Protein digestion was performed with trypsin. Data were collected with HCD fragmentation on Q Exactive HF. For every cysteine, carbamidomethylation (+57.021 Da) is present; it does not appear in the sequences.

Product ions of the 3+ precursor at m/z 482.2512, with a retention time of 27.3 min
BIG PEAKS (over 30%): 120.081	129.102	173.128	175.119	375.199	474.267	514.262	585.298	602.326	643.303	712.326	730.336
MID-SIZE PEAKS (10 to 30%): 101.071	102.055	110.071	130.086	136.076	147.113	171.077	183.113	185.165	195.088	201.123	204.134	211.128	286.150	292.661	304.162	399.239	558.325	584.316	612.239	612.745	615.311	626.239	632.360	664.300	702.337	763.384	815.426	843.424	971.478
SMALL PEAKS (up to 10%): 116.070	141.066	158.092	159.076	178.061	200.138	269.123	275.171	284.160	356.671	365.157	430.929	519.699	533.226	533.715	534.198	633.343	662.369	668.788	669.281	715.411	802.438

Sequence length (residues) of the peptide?
The peptide is 12 residues long.

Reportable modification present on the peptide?
No.

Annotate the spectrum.
* 175.119 = y1
* 304.162 = y2
* 375.199 = y3
* 474.267 = y4
* 602.326 = y5
* 715.411 = y6
* 802.438 = y7
* 286.150 = b2
* 399.239 = b3
* 514.262 = b4
* 643.303 = b5
* 730.336 = b6
* 843.424 = b7
* 971.478 = b8
* 158.092 = y1-NH3
* 584.316 = y5-H2O
* 585.298 = y5-NH3
* 292.661 = y5-H2O++
* 269.123 = b2-NH3
* 712.326 = b6-H2O
* 356.671 = b6-H2O++
* 615.311 = a5
* 702.337 = a6
* 815.426 = a7
* 173.128 = int. SL-CO
* 183.113 = int. SL-H2O
* 201.123 = int. SL
* 101.071 = Imm-Q
* 102.055 = Imm-E

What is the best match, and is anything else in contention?
RELDESLQVAER (prob. 99%)